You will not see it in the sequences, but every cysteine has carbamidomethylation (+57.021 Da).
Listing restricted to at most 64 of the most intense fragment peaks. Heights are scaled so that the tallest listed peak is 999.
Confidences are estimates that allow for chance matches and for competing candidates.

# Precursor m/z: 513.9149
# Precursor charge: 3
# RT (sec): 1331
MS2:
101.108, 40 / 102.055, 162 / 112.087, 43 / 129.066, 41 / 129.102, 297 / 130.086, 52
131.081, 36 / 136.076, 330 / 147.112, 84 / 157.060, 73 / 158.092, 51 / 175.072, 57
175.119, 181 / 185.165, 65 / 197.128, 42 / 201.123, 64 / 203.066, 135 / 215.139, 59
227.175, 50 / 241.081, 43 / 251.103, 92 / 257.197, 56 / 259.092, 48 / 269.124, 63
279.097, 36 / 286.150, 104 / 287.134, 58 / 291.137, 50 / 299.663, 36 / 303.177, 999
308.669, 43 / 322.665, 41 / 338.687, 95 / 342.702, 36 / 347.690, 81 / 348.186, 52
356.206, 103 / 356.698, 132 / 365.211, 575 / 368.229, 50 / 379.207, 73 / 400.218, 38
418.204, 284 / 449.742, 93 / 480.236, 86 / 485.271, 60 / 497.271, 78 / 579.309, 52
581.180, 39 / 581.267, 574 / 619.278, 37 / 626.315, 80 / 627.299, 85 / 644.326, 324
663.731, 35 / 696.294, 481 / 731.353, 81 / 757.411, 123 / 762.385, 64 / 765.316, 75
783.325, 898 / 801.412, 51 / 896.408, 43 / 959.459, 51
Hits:
1) KKEEEISDYDQR - 99%
Mods: none; Elemental formula: C64H102N18O26; Theoretical neutral mass: 1538.7213 Da; Error: +1.0 ppm; Backbone bonds with an ion: 8 of 11; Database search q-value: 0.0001; Protein: UVR domain-containing protein (AXG93_1040s1440, A0A176VF56); Location: 685-696; Taxon: Marchantia polymorpha; Observed mass: 1538.723 Da; Order not shown by the fragments: none
Annotation:
  101.11 a1
  102.06 imm E
  112.09 imm R-NH3
  129.10 b2 2+
  136.08 imm Y
  158.09 y1-NH3
  175.07 internal-SD-CO
  175.12 y1
  201.12 internal-IS
  203.07 internal-SD
  241.08 internal-EE-H2O
  251.10 internal-DY-CO
  257.20 b2
  259.09 internal-EE
  279.10 internal-DY
  286.15 y2-NH3
  291.14 y4 2+
  303.18 y2
  322.67 b5 2+
  368.23 b3-H2O
  379.21 b6 2+
  418.20 y3
  480.24 b8 2+
  497.27 b4-H2O
  581.27 y4
  619.28 b10 2+
  626.32 b5-H2O
  627.30 b5-NH3
  644.33 b5
  696.29 y5
  757.41 b6
  765.32 y6-H2O
  783.33 y6
  896.41 y7
  959.46 b8

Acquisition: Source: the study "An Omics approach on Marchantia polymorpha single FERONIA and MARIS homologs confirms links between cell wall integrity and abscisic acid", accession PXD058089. Material from Marchantia polymorpha was analysed. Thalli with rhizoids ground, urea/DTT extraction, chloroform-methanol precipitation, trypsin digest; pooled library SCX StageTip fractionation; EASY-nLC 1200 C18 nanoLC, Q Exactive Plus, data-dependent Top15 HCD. Protease for the digest: trypsin. The instrument in this experiment was Q Exactive Plus; ions were fragmented by HCD.